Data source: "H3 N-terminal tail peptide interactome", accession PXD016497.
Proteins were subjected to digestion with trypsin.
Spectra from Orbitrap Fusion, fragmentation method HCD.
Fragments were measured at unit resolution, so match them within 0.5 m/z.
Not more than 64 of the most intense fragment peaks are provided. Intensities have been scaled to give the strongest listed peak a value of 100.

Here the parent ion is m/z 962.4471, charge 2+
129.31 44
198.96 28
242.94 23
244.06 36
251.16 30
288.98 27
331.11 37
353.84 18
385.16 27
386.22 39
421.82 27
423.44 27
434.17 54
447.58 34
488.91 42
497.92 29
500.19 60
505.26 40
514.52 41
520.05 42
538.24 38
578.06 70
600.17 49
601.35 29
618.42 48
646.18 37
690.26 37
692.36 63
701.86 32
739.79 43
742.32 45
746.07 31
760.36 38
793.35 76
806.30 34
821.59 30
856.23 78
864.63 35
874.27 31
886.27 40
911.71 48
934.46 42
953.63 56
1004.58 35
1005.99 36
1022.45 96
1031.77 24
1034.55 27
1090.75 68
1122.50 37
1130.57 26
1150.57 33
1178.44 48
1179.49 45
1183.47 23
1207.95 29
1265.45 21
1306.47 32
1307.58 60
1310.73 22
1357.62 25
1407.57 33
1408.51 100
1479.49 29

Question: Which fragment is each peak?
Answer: 288.98 -> y3, 692.36 -> y8, 793.35 -> y9, 864.63 -> y10, 1022.45 -> y12, 1178.44 -> y14, 1306.47 -> y15, 1407.57 -> y16, 739.79 -> y17++, 244.06 -> b2, 746.07 -> b7, 500.19 -> b5-NH3, 600.17 -> b6-H2O, 331.11 -> a3, 953.63 -> precursor-H2O++, 1179.49 -> y14 iso1

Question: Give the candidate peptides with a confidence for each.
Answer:
1) NEDSATQGVASATGTSSAAAK [secure, 99%]